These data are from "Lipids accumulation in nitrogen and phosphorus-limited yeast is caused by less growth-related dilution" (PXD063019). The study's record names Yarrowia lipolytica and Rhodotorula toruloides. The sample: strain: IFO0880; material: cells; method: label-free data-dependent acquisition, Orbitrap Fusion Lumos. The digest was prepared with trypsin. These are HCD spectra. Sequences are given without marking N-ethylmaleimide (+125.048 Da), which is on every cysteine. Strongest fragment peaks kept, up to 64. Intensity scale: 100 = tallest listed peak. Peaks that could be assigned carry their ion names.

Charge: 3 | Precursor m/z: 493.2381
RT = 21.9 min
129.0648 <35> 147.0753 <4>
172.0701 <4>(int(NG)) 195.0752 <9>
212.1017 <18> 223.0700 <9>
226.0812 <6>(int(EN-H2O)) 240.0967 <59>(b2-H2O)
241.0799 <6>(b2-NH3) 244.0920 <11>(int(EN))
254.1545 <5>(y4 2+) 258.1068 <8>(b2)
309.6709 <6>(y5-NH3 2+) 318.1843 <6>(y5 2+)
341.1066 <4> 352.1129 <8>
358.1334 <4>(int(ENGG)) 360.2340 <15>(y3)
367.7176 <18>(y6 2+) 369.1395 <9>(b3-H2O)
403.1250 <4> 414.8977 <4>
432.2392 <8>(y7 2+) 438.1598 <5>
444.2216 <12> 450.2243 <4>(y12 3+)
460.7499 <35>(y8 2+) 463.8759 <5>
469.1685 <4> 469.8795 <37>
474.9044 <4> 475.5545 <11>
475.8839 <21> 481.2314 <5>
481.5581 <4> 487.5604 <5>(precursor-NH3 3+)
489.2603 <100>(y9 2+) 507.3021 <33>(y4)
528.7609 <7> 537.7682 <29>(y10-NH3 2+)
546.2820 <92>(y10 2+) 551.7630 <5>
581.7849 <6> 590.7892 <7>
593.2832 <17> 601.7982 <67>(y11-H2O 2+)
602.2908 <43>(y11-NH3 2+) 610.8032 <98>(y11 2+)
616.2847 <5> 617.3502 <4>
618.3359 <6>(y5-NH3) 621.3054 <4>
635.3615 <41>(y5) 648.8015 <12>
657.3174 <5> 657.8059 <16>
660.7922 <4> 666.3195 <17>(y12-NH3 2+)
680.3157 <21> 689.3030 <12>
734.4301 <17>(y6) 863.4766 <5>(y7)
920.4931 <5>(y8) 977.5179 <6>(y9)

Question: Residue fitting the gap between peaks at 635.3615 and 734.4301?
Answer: Peak-to-peak difference 99.0686; matches valine (V), residue mass 99.0684.

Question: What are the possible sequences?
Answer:
  EQENGGEVQFGRK (prob. 0.99)